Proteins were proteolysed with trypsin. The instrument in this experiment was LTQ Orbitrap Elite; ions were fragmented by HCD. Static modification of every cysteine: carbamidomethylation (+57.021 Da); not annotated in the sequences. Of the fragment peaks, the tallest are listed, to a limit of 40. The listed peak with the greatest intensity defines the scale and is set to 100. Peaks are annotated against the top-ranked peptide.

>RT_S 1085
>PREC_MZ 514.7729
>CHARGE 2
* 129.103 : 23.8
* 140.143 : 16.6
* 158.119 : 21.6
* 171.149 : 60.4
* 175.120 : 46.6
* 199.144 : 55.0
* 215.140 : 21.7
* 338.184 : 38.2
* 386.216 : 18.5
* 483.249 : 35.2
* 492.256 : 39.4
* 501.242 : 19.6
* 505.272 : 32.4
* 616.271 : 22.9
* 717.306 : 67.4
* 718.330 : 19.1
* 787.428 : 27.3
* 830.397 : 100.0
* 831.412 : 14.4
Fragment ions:
* 171.15 = a2
* 175.12 = y1
* 199.14 = b2
* 215.14 = internal IT
* 386.22 = y3
* 501.24 = y4
* 616.27 = y5
* 717.31 = y6
* 830.40 = y7
First choice: VVITDDNPR
Certainty: 0.99
Competing matches: none found
Molecular formula: C43H73N13O16 | Intensity explained: 61% | Bonds covered: 6 of 8 | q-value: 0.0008 | Observed mass: 1027.531 Da | Stretches of unproven order: N7-P8